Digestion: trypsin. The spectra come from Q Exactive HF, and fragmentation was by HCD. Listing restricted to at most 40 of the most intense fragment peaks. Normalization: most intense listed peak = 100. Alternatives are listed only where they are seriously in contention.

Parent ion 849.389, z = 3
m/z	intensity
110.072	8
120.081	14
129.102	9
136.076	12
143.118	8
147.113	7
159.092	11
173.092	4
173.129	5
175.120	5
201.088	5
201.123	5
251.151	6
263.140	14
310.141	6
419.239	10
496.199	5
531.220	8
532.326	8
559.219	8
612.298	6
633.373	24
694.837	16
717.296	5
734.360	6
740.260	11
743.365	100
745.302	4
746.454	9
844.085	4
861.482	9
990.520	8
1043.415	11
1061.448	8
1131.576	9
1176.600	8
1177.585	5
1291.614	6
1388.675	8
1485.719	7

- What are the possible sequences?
  AEDGWWGTGTPPDGEEDITIRPF
Confidence: firm

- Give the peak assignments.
  263.140 y(2) +PF; 419.239 y(3) +R; 532.326 y(4) +I; 633.373 y(5) +T; 746.454 y(6) +I; 861.482 y(7) +D; 990.520 y(8) +E; 1176.600 y(10) +GE; 1291.614 y(11) +D; 1388.675 y(12) +P; 694.837 y(12)++; 1485.719 y(13) +P; 743.365 y(13)++; 201.088 b(2) +AE; 559.219 b(5) +DGW; 745.302 b(6) +W; 1061.448 b(10); 734.360 y(13)-H2O++; 1043.415 b(10)-H2O; 173.092 a(2); 531.220 a(5); 717.296 a(6); 310.141 internal PPD; 120.081 imm(F); 159.092 imm(W)

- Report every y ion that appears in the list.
  y2, y3, y4, y5, y6, y7, y8, y10, y11, y12 and y13.

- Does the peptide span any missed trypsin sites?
  None present.

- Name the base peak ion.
  That's y(13)++ at m/z 743.365, in other words the last 13 residues (PPDGEEDITIRPF), charge 2+.